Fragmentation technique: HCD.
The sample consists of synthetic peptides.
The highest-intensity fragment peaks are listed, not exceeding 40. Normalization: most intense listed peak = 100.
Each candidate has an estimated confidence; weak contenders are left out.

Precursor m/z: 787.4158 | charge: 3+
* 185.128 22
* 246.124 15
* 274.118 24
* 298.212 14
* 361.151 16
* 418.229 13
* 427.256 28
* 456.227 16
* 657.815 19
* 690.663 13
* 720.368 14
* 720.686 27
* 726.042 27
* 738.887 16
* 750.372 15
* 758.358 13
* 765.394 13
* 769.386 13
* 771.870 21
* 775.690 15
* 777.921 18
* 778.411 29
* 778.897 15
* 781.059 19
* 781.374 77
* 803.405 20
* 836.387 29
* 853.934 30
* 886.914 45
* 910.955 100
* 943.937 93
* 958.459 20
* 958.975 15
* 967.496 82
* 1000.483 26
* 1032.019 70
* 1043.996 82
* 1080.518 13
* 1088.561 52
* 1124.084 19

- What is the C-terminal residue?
  Arginine, R.

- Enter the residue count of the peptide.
  It has 19 residues.

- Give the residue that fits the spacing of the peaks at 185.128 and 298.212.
  The residue mass of leucine or isoleucine (L/I) is 113.084, which matches the gap of 113.084.

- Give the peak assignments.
  910.955 -> y14^2; 967.496 -> y15^2; 1032.019 -> y16^2; 1088.561 -> y17^2; 853.934 -> y13^2; 427.256 -> b4; 726.042 -> y17^3; 185.128 -> b2; 803.405 -> y12^2; 1124.084 -> y18^2; 738.887 -> y11^2; 750.372 -> y5; 958.975 -> y15-NH3^2; 298.212 -> b3

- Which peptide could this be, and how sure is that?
  LALEINTEESRIQIWFQNR
Match confidence: 0.99